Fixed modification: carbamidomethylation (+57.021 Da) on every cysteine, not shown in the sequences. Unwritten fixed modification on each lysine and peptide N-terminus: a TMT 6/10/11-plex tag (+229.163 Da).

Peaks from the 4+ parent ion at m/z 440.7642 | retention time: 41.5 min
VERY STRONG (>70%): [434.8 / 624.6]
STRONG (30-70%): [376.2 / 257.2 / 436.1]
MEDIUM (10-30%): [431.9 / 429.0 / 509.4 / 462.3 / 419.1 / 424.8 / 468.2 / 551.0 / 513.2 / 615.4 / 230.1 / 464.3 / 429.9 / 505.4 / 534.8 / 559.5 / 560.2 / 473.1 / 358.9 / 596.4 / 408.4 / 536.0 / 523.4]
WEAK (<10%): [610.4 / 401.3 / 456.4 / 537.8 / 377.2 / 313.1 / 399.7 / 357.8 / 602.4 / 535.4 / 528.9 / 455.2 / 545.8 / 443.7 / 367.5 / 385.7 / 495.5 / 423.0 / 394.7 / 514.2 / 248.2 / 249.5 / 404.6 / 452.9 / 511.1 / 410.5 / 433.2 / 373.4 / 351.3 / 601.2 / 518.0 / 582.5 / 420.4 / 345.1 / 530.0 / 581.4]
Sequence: KEVAMTEHK
Reliability: fairly high, 95%
Also possible: n/a
Theoretical neutral mass: 1759.0271 Da
Intensity explained: 40%
Cleavages seen: 5 of 8
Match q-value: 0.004
Neutral mass: 1759.028 Da
Explained peaks:
257.2  y2 2+
358.9  b2 2+
376.2  y1
377.2  y1 isotope
408.4  b3 2+
434.8  b4-H2O 2+
509.4  b5 2+
513.2  y2
514.2  y2 isotope
624.6  b7 2+

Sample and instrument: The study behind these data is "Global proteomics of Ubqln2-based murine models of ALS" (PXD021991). The study's record names Homo sapiens and Mus musculus. Recorded for this sample: material: hippocampus; tmt channels: Ubqln2 knockout and wild type littermates mixed; method: TMT10-plex SPS-MS3, Orbitrap Fusion; fraction: 9. Digestion enzyme: trypsin. Acquired with CID fragmentation. Expect fragment mass errors of up to 0.5 m/z.